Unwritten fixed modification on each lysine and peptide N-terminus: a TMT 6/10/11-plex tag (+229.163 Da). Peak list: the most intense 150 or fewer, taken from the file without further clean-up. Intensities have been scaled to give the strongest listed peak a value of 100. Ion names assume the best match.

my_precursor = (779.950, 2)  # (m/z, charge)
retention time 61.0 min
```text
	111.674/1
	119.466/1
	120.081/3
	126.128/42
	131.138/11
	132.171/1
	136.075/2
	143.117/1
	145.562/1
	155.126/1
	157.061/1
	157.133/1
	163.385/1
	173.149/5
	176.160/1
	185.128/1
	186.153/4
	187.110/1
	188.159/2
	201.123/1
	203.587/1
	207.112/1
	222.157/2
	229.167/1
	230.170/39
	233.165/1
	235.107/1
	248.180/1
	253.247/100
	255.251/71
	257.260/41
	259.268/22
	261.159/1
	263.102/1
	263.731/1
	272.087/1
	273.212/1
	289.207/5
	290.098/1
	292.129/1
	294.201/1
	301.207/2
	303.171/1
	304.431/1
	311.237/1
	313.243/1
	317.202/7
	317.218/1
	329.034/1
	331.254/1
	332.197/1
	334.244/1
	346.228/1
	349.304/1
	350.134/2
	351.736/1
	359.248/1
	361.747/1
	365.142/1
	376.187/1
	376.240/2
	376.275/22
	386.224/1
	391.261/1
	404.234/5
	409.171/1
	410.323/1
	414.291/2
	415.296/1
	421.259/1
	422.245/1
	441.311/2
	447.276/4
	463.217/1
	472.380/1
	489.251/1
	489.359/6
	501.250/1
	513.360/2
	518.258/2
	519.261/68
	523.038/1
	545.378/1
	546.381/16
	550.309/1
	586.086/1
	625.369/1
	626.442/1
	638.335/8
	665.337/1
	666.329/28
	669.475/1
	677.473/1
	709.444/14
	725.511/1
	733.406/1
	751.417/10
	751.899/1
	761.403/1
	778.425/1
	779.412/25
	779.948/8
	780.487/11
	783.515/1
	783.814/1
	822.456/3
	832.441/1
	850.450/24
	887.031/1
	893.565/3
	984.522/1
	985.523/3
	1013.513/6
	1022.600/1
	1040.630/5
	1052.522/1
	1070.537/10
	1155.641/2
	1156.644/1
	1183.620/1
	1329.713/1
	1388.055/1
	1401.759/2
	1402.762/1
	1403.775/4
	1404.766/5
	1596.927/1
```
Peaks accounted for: 376.275 y1 +K; 489.359 y2 +I; 546.381 y3 +G; 709.444 y4 +Y; 893.565 y6 +LA; 1040.630 y7 +F; 317.202 b1 +S; 404.234 b2 +S; 519.261 b3 +D; 666.329 b4 +F; 850.450 b6 +LA; 1013.513 b7 +Y; 1070.537 b8 +G; 1183.620 b9 +I; 359.248 y1-17; 386.224 b2-18; 501.250 b3-18; 761.403 b5-18; 832.441 b6-18; 1052.522 b8-18; 289.207 a1; 376.240 a2; 638.335 a4; 822.456 a6; 985.523 a7; 779.948 p^2; 292.129 internal-AYG; 332.197 internal-FLA; 350.134 internal-SDF; 376.187 internal-DFL; 463.217 internal-SDFL; 120.081 imm F; 136.075 imm Y; 230.170 intact tag; 126.128 reporter ion; 131.138 reporter ion
Suggested sequence: SSDFLAYGIK
Est. probability: 99%
Lower-ranked matches: none
Elemental formula: C67[13C]8H117N13[15N]2O20
Calculated mass: 1557.8808 Da
Backbone bonds with an ion: 8 of 9
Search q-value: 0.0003
Order not shown by the fragments: L5-A6

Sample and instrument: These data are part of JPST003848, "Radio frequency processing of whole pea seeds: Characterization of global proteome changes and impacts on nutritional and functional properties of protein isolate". In terms of species, the sample is from Lathyrus oleraceus subsp. oleraceus. The sample: material: seed protein isolate. The proteins were cleaved with trypsin. Analysis was carried out on Q Exactive.